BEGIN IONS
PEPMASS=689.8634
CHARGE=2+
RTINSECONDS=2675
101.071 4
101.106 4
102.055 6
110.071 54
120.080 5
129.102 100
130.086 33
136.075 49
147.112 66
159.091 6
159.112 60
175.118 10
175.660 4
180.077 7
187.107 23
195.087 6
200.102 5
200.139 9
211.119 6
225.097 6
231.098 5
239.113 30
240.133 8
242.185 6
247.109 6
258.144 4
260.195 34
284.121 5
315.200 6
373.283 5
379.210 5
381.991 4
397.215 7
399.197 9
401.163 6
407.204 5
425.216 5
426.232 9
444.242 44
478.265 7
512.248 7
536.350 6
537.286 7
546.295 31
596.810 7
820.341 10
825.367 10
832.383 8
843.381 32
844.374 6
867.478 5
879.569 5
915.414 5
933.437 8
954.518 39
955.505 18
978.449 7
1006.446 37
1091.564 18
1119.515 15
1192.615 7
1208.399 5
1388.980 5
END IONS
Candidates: {"SVTHSTTEYILK": "very high"}
Chemical formula: C61H99N15O21; Monoisotopic mass: 1377.7140 Da; Precursor mass error: -1.3 ppm; Intensity explained: 75%; Bond coverage: 8 of 11; Species: Mytilus edulis; Residues the ladder does not order: S1-V2, T6-E8
Assigned peaks:
101.106	Imm-K
102.055	Imm-E
110.071	Imm-H
129.102	y1-H2O
130.086	y1-NH3
136.075	Imm-Y
147.112	y1
159.112	a2
187.107	b2
211.119	int TH-CO
225.097	int HS
231.098	int TE
239.113	int TH
242.185	y2-H2O
260.195	y2
373.283	y3
407.204	b4-H2O
425.216	b4
512.248	b5
536.350	y4
537.286	y9-H2O++
546.295	y9++
596.810	y10++
825.367	b8-H2O
843.381	b8
867.478	y7
954.518	y8
978.449	a9
1006.446	b9
1091.564	y9
1119.515	b10
1192.615	y10

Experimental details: Sample from Mytilus edulis. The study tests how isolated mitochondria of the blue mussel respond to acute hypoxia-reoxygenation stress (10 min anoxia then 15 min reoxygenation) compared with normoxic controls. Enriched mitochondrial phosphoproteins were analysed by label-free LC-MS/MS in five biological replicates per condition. Digestive gland mitochondria; Pro-Q Diamond phosphoprotein enrichment; short SDS-PAGE, in-gel reduction, alkylation, trypsin digestion, StageTip cleanup; nano-LC reversed phase ESI-MS/MS on Q Exactive Plus, label-free. Protease for the digest: trypsin.